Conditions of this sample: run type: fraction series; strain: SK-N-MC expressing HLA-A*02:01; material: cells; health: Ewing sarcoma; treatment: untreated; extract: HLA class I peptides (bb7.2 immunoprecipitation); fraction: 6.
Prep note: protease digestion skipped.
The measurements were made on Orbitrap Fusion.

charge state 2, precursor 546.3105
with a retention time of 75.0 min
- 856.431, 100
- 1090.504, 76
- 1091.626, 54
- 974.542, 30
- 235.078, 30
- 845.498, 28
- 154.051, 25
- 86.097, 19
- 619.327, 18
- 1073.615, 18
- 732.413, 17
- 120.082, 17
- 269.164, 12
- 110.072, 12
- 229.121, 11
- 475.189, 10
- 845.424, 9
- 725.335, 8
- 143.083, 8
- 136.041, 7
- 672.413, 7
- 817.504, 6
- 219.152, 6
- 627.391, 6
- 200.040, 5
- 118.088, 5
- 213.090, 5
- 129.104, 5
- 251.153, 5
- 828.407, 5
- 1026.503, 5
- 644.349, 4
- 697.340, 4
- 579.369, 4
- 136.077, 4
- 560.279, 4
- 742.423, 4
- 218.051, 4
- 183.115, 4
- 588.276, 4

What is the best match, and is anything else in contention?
{"FLRSDLIEV": "98%"}

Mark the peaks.
86.097 imm L/I
118.088 y1
120.082 imm F
229.121 y2-18
619.327 b5
732.413 b6
817.504 a7
845.498 b7
974.542 b8
1091.626 prec

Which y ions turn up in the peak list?
y1.